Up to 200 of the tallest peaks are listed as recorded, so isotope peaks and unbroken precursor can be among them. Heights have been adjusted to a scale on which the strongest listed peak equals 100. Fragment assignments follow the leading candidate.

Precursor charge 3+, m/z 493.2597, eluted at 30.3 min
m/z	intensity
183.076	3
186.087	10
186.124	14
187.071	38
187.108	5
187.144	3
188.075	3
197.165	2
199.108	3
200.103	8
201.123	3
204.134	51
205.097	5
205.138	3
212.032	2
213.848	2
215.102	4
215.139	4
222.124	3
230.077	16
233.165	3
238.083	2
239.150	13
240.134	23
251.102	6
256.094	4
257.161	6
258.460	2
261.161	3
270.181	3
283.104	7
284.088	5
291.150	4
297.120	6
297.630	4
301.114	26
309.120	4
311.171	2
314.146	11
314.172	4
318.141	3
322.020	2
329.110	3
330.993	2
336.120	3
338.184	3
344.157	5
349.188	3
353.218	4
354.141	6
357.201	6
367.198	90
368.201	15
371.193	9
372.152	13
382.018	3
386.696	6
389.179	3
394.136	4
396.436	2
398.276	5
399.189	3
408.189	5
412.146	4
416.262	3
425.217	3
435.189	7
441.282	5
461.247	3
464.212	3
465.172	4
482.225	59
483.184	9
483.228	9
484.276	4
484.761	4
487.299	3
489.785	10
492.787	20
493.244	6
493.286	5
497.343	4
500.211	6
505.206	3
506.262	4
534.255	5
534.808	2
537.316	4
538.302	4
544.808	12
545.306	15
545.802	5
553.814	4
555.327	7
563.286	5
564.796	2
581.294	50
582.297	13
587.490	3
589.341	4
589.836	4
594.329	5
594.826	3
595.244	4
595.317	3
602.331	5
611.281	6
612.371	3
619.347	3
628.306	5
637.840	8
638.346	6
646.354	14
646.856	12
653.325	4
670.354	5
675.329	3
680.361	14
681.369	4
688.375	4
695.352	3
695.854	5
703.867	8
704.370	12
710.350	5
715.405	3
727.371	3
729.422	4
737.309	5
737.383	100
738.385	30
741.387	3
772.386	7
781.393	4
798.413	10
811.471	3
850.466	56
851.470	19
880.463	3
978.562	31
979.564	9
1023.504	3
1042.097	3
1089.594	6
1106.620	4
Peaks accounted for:
y(7)	737.38
y(3)	367.20
y(4)	482.23
y(8)	850.47
y(2)	204.13
y(5)	581.29
b(2)	187.07
y(9)	978.56
y(7) iso1	738.39
b(3)	301.11
y(8) iso1	851.47
internal-DN	230.08
y(10)-NH3^2	545.31
y(3) iso1	368.20
y(12)^2	646.35
y(2)-H2O	186.12
y(6)	680.36
b(4)	372.15
y(5) iso1	582.30
y(12)^2 iso1	646.86
y(10)-H2O^2	544.81
y(13)^2 iso1	704.37
internal-NAQ	314.15
y(9)^2	489.79
internal-NA	186.09
b(8)	798.41
b(5)-NH3	483.18
y(9) iso1	979.56
internal-GVVD	371.19
y(4) iso1	483.23
y(12)-NH3^2	637.84
internal-AQ	200.10
y(13)^2	703.87
b(3)-H2O	283.10
internal-VDYG	435.19
y(10)-NH3	1089.59
internal-QK	257.16
b(5)	500.21
b(4)-H2O	354.14
b(6)-NH3	611.28
y(12)-NH3^2 iso1	638.35
a(4)	344.16
b(3)-NH3	284.09
y(13)-NH3^2 iso1	695.85
internal-AQKI	441.28
y(5)-H2O	563.29
b(6)	628.31
y(2)-NH3	187.11
internal-KIGV	398.28
internal-VD	215.10
internal-VVD	314.17
y(6) iso1	681.37
y(5)^2	291.15
y(10)	1106.62
y(10)^2	553.81
y(13)-NH3^2	695.35
y(3)-H2O	349.19
y(4)-H2O	464.21
internal-DYG	336.12
b(7)	741.39
b(2) iso1	188.08
y(2) iso1	205.14
internal-IGV	270.18
Proposed sequence: ADNAQKIGVVDYGK (confidence 99%)
Modifications: none; Molecular formula: C64H104N18O22; Error: +0.0 ppm; Backbone bonds with an ion: 12 of 13; Protein match: Outer membrane protein OmpH (ompH, Q8KFR8); Residues: 41-54; Protein's organism: Chlorobaculum tepidum; Observed mass: 1476.757 Da; Specificity: one end was not made by the enzyme

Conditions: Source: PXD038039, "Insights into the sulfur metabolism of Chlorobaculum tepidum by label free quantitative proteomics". The sample derives from Chlorobaculum tepidum TLS. Sample conditions: material: extracellular sulfur globules; time: 20 hours post incubation. Proteins were proteolysed with trypsin. Fragmentation: HCD.